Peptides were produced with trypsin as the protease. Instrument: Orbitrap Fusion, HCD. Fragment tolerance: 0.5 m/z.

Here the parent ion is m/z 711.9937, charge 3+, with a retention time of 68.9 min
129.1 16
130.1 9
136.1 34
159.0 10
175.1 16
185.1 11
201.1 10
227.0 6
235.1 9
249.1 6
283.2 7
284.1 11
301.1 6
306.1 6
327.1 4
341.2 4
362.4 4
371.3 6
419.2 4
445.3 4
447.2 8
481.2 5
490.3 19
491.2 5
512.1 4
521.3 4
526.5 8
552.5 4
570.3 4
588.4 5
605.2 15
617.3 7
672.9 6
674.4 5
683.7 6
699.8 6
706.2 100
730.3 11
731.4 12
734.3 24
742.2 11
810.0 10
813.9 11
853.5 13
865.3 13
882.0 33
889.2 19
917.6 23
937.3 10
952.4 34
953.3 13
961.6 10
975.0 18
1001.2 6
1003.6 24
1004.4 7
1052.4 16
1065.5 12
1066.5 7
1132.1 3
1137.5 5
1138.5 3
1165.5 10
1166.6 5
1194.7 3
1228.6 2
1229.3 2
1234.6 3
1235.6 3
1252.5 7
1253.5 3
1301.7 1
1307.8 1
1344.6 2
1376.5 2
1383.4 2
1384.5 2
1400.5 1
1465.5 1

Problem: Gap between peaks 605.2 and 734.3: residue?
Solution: The observed gap, 129.1, agrees with the residue mass of glutamate (E), 129.0.

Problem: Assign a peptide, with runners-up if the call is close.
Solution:
- QGDAGSSRFYLSMEDALMR	very strong

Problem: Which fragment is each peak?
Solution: Imm-Y 136.1 | y1 175.1 | b3-H2O 283.2 | b3-NH3 284.1 | b3 301.1 | y2 306.1 | y3 419.2 | y4 490.3 | y4 13C 491.2 | y5 605.2 | precursor-H2O 3+ 706.2 | a8 731.4 | y6 734.3 | b8-NH3 742.2 | y13 2+ 810.0 | b15-H2O 2+ 813.9 | y14 2+ 853.5 | y7 865.3 | y15 2+ 882.0 | y16 2+ 917.6 | y8 952.4 | y8 13C 953.3 | y17 2+ 975.0 | y18 2+ 1003.6 | b10-NH3 1052.4 | y9 1065.5 | y9 13C 1066.5 | b11-NH3 1165.5 | b11-NH3 13C 1166.6 | y10 1228.6 | b12-NH3 1252.5 | b12-NH3 13C 1253.5

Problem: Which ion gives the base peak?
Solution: The ion precursor-H2O 3+ accounts for m/z 706.2: the whole peptide after loss of water.

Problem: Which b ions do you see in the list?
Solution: b3.

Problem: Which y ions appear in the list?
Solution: y1, y2, y3, y4, y5, y6, y7, y8, y9, y10, y13, y14, y15, y16, y17 and y18.

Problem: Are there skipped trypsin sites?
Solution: n = 1; after R8.